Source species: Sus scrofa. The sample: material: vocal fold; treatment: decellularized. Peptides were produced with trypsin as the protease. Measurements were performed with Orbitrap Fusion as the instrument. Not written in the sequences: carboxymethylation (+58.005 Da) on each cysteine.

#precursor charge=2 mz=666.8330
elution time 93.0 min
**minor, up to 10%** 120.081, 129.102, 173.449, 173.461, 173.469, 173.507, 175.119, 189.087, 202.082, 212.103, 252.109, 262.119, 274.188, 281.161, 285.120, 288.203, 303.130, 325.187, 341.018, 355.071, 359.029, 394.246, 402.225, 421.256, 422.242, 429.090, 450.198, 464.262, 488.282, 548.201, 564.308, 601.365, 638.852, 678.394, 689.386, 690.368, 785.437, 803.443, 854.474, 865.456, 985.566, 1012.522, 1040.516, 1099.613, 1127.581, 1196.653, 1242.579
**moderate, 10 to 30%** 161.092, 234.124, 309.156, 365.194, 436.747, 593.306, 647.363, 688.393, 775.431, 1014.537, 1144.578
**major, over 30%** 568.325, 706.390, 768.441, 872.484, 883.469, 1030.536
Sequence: TSNFDTVFFVR - confident, 99%
Modified residues: none
Elemental formula: C62H89N15O18
Calculated monoisotopic mass: 1331.6510 Da
Cleavages seen: 8 of 10
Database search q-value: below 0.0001
Interpreted peaks: imm F at 120.081, a(2)+ at 161.092, y(1)+ at 175.119, b(2)+ at 189.087, y(2)+ at 274.188, b(3)-H2O+ at 285.120, b(3)+ at 303.130, y(3)+ at 421.256, b(4)+ at 450.198, b(5)-NH3+ at 548.201, y(4)+ at 568.325, y(6)+ at 768.441, y(7)-H2O+ at 865.456, y(7)+ at 883.469, y(8)-H2O+ at 1012.522, y(8)+ at 1030.536, y(9)+ at 1144.578
Looks chimeric with: NHLVEIPPNLPSSLAELR [z=3] - b(2)+ at 252.109, y(2)+ at 288.203, b(3)+ at 365.194, b(4)+ at 464.262, y(4)+ at 488.282, b(5)+ at 593.306, y(5)+ at 601.365, b(6)+ at 706.390, y(7)+ at 775.431, b(7)+ at 803.443, y(8)+ at 872.484, y(9)+ at 985.566, b(9)+ at 1014.537, y(10)+ at 1099.613